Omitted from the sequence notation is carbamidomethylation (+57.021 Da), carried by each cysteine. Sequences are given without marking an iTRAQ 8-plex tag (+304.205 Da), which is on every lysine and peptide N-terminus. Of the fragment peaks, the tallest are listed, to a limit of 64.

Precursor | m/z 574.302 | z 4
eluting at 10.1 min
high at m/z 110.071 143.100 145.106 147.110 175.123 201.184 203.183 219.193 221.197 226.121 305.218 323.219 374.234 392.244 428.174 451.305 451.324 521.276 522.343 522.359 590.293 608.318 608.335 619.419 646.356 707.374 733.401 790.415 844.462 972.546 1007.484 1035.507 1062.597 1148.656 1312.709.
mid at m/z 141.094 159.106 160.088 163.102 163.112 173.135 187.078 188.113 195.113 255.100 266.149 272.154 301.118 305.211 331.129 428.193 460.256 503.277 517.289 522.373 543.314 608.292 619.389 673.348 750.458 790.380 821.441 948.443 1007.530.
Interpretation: SESVNADPQPTNDLAK (prob. 99%)
PTMs: only the fixed ones | Calculated mass: 2293.2011 Da | Order not fixed by the main ion series: E2-S3, A6-D7, P8-Q9, P10-N12, D13-L14
Peak labels:
* 305.211 = cleaved tag
* 392.244 = b1+
* 428.174 = internal-PTND
* 451.324 = y1+
* 503.277 = b2-H2O+
* 522.359 = y2+
* 608.318 = b3+
* 707.374 = b4+
* 750.458 = y4+
* 821.441 = b5+
* 1007.484 = b7+
* 1062.597 = y7+

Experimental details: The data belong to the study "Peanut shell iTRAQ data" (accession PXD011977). Origin (species): Arachis hypogaea. The peptides come from proteins digested with trypsin. Mass spectrometer used: TripleTOF 5600.